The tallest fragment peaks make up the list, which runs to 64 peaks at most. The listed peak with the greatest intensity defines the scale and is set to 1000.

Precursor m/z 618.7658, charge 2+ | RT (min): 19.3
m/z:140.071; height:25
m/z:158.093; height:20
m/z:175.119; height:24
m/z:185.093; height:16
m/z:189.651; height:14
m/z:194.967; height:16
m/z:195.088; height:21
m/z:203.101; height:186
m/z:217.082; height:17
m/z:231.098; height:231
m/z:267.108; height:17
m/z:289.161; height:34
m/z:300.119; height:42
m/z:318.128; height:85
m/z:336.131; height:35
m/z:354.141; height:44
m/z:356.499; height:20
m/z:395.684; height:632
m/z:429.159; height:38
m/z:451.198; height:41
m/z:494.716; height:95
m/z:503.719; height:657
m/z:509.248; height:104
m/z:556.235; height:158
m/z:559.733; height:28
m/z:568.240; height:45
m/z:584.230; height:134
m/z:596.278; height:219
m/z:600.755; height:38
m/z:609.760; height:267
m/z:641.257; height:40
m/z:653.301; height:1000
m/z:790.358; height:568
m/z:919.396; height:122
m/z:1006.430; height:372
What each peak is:
ion	m/z
y1	175.12
y3	289.16
y5	509.25
y6	596.28
y7	653.30
y8	790.36
y8^2	395.68
y9	919.40
y10	1006.43
y10^2	503.72
y11^2	568.24
b2	231.10
b3	318.13
b5	584.23
b6	641.26
y1-NH3	158.09
y9-H2O^2	451.20
y10-H2O^2	494.72
y11-NH3^2	559.73
b3-H2O	300.12
b4-H2O	429.16
a2	203.10
a5	556.24
prec-H2O^2	609.76
int HG	195.09
int ES	217.08
int EH	267.11
int SEH-H2O	336.13
int SEH	354.14
Candidates, best first:
1) TESEHGSGYGGR (confident)
Error: +0.3 ppm; Bonds covered: 9 of 11; Stretches of unproven order: G8-Y9

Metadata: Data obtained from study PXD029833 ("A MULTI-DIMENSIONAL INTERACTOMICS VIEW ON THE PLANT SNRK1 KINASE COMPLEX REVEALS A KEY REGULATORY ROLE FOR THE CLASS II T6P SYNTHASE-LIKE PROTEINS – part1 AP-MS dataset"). Organism(s): Arabidopsis thaliana. Digestion protease: trypsin.